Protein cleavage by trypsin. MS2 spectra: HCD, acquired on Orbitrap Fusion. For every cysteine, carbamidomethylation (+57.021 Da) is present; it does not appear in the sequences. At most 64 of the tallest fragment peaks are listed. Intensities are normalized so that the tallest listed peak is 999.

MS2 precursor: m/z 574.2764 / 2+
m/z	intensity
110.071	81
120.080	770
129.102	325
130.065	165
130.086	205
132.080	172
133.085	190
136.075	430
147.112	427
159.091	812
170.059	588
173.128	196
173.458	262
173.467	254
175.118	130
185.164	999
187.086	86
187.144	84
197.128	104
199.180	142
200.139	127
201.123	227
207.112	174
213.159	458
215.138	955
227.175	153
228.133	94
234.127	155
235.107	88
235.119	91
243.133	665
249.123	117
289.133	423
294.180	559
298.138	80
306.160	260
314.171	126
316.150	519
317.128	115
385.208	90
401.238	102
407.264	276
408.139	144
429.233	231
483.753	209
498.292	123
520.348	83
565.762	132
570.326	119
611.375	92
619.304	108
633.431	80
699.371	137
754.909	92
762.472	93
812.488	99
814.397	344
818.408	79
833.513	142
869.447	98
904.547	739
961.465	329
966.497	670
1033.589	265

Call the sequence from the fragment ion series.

At charge 2+, a precursor m/z of 574.2764 gives a neutral mass of 1146.538 Da.

y series | from C-terminus | start H2O + H+ (19.018):
y1 147.112: +128.094 = K
y2 294.180: +147.068 = F
y3 407.264: +113.084 = L/I
y4 570.326: +163.062 = Y
y5 699.371: +129.045 = E
y6 814.397: +115.026 = D
y7 961.465: +147.068 = F
Gap from the last y ion to MH+: 186.08 = W

Spectrum assigned to WFDEYLFK (calc. 1146.539 Da). Telling L from I takes more than these masses.

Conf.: very high, 99%
Assigned peaks:
* 147.112 = y1
* 294.180 = y2
* 407.264 = y3
* 570.326 = y4
* 699.371 = y5
* 814.397 = y6
* 961.465 = y7
* 129.102 = y1-H2O
* 130.086 = y1-NH3
* 306.160 = a2
* 565.762 = parent-NH3++
* 408.139 = DEY internal
* 120.080 = imm F
* 136.075 = imm Y
* 159.091 = imm W